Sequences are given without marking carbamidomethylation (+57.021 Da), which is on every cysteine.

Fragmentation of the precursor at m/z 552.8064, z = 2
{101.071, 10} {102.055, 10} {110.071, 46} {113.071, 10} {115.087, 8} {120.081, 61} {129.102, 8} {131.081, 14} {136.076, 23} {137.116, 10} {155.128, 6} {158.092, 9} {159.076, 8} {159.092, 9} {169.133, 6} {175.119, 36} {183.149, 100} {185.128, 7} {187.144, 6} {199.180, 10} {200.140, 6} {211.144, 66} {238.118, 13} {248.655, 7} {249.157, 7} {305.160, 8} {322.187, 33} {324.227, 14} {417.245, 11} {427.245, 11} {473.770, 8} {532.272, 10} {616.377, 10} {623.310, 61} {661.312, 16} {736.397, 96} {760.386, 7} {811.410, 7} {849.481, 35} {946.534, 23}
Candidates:
#1 GTPLLATEFR	0.99
Molecular formula: C50H81N13O15
Theoretical neutral mass: 1103.5975 Da
Precursor mass error: +0.7 ppm
Matched intensity: 71%
Cleavages seen: 6 of 9
Order not shown by the fragments: G1-T2, A6-E8
Ion assignments:
102.055	immonium E
120.081	immonium F
131.081	a2
158.092	y1-17
159.076	b2
175.119	y1
183.149	internal-PL-28
185.128	internal-LA
211.144	internal-PL
238.118	b3-18
305.160	y2-17
322.187	y2
324.227	internal-PLL
473.770	y8^2+
623.310	y5
736.397	y6
849.481	y7
946.534	y8

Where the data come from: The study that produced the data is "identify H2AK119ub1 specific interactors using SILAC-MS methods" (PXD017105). Sample from Homo sapiens. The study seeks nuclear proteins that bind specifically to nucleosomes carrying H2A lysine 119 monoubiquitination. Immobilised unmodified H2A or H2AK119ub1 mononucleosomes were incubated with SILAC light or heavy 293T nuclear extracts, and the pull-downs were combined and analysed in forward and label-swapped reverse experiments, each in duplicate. Conditions of this sample: strain: HEK293T; material: nuclear extract pull-down; extract: mononucleosome pull-down, in-gel digest; bait: H2AK119ub1 mononucleosome and unmodified H2A mononucleosome mixed. The enzyme used for digestion was trypsin. Fragmentation by HCD; spectra measured on Q Exactive.